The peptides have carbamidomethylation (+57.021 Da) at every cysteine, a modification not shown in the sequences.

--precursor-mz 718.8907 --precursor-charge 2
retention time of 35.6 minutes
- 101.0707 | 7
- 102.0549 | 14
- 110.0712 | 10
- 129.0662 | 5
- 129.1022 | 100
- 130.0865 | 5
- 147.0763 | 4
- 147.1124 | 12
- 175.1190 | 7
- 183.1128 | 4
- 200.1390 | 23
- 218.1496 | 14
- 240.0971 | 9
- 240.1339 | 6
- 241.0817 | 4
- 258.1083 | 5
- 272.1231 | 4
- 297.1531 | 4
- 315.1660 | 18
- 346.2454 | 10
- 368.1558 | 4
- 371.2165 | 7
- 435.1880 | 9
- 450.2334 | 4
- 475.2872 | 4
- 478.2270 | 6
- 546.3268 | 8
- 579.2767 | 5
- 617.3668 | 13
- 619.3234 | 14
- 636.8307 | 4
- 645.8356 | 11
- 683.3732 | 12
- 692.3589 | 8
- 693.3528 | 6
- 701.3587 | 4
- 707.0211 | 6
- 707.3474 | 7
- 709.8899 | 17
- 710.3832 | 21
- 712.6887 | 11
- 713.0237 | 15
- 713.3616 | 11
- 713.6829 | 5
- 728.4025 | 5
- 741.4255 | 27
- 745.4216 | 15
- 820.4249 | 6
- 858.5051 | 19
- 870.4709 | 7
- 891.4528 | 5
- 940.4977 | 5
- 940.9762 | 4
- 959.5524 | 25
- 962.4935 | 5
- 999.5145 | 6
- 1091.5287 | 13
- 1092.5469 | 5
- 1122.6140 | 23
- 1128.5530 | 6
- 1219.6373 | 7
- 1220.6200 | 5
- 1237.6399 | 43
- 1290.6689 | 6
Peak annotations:
y1 +K: 147.11
y2 +A: 218.15
y3 +K: 346.25
y4 +E: 475.29
y5 +A: 546.33
y6 +A: 617.37
y7 +Q: 745.42
y8 +L: 858.51
y9 +T: 959.55
y10 +Y: 1122.61
y11 +D: 1237.64
y11 2+: 619.32
y12 2+ +K: 683.37
b2 +AK: 200.14
b3 +D: 315.17
b4 +Y: 478.23
b5 +T: 579.28
b6 +L: 692.36
b7 +Q: 820.42
b8 +A: 891.45
b9 +A: 962.49
b10 +E: 1091.53
b11 +K: 1219.64
b12 +A: 1290.67
b12 2+: 645.84
y1-H2O: 129.10
y1-NH3: 130.09
y11-NH3: 1220.62
b2-NH3: 183.11
b3-H2O: 297.15
b12-H2O 2+: 636.83
a4: 450.23
prec-H2O 2+: 709.89
prec-NH3 2+: 710.38
internal AAE: 272.12
Q immonium: 101.07
E immonium: 102.05
Candidates:
- AKDYTLQAAEKAK (confident)
Calculated monoisotopic mass: 1435.7671 Da
Bond coverage: 12 of 12
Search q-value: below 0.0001
Precursor neutral mass: 1435.767 Da
Order taken from the database: none

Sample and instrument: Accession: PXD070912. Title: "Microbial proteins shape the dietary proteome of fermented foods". Experimental condition: material: tempeh; extract: SDS lysate, S-Trap tryptic peptides. The protease here was trypsin. The peptide ions were fragmented by HCD; the mass spectrometer was Orbitrap Exploris 480.